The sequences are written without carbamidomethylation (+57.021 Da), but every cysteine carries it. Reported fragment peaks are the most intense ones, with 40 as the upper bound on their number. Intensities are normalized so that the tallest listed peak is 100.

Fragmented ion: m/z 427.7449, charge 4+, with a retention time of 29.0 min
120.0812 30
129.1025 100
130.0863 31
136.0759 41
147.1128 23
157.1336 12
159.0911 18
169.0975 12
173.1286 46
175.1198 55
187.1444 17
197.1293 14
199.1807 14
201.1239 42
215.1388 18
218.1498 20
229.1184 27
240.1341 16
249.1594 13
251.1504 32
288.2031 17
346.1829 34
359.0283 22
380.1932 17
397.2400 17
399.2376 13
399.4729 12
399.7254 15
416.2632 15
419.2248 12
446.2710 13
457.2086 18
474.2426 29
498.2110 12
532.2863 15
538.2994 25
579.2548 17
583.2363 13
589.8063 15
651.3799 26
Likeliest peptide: LHELNQKWEALKAK
Conf.: 90%
Competing matches: none close
PTMs: none
Monoisotopic mass: 1706.9468 Da
Explained intensity: 35%
Cleavages seen: 6 of 13
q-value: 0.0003
Species: Homo sapiens
Measured neutral mass: 1706.950 Da
Order not shown by the fragments: L4-E9, A10-K12
Labelled peaks:
129.1025,y1-H2O
201.1239,y2-NH3
251.1504,b2
130.0863,y1-NH3
147.1128,y1
218.1498,y2
159.0911,immonium W
380.1932,b3
589.8063,b9^2+
399.7254,y13^4+ iso1
399.4729,y13^4+

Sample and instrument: Organisms in this study: Homo sapiens and Mus musculus. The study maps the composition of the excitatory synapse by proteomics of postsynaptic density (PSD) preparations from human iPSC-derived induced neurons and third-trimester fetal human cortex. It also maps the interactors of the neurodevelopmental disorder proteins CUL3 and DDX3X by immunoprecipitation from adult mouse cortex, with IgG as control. The sample: strain: hiPSC-derived induced neurons; material: induced neurons; time: 3 weeks; extract: postsynaptic density fraction. enzyme=trypsin. Measured on Q Exactive (HCD).